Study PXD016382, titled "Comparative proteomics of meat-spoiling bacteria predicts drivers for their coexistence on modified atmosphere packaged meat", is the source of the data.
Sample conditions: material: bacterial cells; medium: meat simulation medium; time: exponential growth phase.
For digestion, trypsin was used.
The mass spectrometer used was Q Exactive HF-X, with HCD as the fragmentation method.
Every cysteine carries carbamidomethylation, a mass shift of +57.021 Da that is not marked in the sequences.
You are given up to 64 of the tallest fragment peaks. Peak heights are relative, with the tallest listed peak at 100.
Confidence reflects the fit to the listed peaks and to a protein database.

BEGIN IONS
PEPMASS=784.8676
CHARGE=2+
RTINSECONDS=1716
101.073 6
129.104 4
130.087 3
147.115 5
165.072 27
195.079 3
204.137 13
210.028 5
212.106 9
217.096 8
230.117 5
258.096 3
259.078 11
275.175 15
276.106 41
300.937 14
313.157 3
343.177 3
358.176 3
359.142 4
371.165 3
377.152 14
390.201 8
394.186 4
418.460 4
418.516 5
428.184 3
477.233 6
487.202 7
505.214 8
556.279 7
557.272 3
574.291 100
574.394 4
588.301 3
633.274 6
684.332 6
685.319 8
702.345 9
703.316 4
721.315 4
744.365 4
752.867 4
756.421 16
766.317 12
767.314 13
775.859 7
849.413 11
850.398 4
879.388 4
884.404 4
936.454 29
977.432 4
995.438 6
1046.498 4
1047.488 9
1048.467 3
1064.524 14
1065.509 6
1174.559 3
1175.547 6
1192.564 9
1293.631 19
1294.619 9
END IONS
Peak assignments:
y6: 574.291
b2: 276.106
y9: 936.454
y12: 1293.631
y3: 275.175
b3: 377.152
y10: 1064.524
y2: 204.137
y8: 849.413
b2-NH3: 259.078
y11: 1192.564
y7: 702.345
y10-NH3: 1047.488
b2-CH4SO: 212.106
y7-NH3: 685.319
b4: 505.214
y4: 390.201
y6-H2O: 556.279
prec-H2O++: 775.859
b4-H2O: 487.202
y7-H2O: 684.332
b5: 633.274
y5: 477.233
b8: 995.438
Imm-Q: 101.073
y11-NH3: 1175.547
y1: 147.115
QT internal: 230.117
b8-H2O: 977.432
y1-H2O: 129.104
b3-H2O: 359.142
y10-H2O: 1046.498
prec-CH4SO++: 752.867
b2-H2O: 258.096
QPSD internal: 428.184
y11-H2O: 1174.559
QTQ internal: 358.176
y1-NH3: 130.087
y6-NH3: 557.272
b3-CH4SO: 313.157
Matches:
1. M(ox)QTQQSFQPSDAGK (prob. 99%)
Theoretical neutral mass: 1567.6937 Da; Precursor mass error: +17.2 ppm; Intensity explained: 72%; Organism: Brochothrix thermosphacta; Measured neutral mass: 1567.721 Da; Order taken from the database: M1-Q2